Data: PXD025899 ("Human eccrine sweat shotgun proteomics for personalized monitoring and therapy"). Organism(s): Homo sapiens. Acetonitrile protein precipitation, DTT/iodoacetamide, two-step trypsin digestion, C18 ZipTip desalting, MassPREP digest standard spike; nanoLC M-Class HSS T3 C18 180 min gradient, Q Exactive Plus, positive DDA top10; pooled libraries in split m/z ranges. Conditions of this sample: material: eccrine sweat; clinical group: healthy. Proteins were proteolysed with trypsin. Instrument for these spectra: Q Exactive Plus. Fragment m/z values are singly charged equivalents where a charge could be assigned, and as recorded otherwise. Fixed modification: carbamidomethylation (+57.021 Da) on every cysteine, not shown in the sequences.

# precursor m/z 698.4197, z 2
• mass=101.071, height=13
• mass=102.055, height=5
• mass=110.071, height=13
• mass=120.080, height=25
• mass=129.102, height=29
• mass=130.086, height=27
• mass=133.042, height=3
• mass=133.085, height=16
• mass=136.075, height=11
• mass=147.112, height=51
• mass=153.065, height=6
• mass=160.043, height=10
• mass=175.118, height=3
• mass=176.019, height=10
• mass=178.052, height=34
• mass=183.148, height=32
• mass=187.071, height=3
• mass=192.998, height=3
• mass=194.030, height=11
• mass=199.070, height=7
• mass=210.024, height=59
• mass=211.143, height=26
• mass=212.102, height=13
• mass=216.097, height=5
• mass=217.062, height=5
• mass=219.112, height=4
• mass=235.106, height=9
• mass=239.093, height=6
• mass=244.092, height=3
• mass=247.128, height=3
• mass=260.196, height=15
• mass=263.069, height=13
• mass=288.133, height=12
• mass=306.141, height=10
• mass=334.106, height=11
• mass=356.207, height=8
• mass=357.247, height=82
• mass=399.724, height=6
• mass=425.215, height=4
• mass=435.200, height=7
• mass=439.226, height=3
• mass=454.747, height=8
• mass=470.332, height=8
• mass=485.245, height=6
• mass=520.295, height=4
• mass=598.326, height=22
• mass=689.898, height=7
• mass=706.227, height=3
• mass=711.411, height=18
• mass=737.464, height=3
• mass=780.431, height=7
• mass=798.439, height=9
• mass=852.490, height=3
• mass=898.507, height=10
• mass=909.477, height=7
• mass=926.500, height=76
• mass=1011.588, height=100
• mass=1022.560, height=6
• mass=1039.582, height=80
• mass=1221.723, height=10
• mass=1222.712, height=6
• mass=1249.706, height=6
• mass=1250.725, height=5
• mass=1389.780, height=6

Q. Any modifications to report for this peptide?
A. Negative.

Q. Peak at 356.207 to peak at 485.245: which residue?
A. The separation is 129.038, consistent with glutamate (E) at residue mass 129.043.

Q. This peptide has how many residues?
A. The peptide has 12 residues.

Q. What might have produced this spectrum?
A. RAQEILSQLPIK
Estimated probability: 0.99

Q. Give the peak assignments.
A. Q immonium = 101.071, E immonium = 102.055, y1-H2O = 129.102, y1-NH3 = 130.086, y1 = 147.112, internal-LP-CO = 183.148, internal-LP = 211.143, internal-SQ = 216.097, y2 = 260.196, b3 = 356.207, y3 = 357.247, b7 2+ = 399.724, b8-H2O 2+ = 454.747, y4 = 470.332, b4 = 485.245, b9 2+ = 520.295, b5 = 598.326, prec-NH3 2+ = 689.898, b6 = 711.411, b7-H2O = 780.431, b7 = 798.439, a8 = 898.507, b8-NH3 = 909.477, b8 = 926.500, a9 = 1011.588, b9-NH3 = 1022.560, b9 = 1039.582, y11-H2O = 1221.723, b11 = 1249.706

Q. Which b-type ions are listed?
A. b3, b4, b5, b6, b7, b8, b9 and b11.

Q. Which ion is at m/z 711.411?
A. Ion b6 is the peak at m/z 711.411: the first 6 residues (RAQEIL), charge 1+.

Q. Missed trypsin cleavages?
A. 1: after R1.